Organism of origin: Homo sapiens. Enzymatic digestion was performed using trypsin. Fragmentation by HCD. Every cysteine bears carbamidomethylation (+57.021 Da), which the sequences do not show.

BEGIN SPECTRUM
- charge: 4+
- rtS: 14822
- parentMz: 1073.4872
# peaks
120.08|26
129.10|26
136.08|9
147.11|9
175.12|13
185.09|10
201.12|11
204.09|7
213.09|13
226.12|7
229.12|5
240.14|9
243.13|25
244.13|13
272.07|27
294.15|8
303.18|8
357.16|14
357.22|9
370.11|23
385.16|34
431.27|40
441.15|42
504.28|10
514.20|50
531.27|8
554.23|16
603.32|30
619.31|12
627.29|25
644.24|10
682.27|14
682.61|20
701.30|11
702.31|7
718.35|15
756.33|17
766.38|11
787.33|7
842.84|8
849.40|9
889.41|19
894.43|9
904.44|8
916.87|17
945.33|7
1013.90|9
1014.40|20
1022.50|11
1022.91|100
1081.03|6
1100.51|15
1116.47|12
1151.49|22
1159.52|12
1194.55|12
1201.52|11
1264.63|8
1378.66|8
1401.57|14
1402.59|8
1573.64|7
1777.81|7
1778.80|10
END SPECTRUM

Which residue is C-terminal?
That is arginine (R).

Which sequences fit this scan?
1) (pyro)-QCIELEQQFDFLKDLVASVPDMQGDGEDNHMDGDKGAR	near certain, 99%

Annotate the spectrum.
1022.91,y19++
514.20,b4
431.27,y4
385.16,b3
603.32,y6
272.07,b2
120.08,Imm-F
627.29,b5
243.13,internal-IE
1151.49,y22++
1014.40,y19-NH3++
682.61,y19+++ 13C
889.41,b14++
756.33,b6
916.87,y17++
1100.51,y10
718.35,y7
357.16,a3
682.27,y19+++
244.13,internal-KD
213.09,internal-PD
175.12,y1
1159.52,b9
1022.50,b17-NH3++
701.30,y13++
201.12,internal-DL-CO
644.24,internal-PDMQGD
185.09,internal-PD-CO
1778.80,b14 13C
504.28,internal-DFLK
1013.90,y19-H2O++
357.22,internal-LKD
849.40,y8
303.18,y3
842.84,y16-NH3++
787.33,y15++
1777.81,b14
1573.64,y15
229.12,internal-DL

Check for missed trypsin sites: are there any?
Cleavage did not occur after K13 and K35; the total is 2.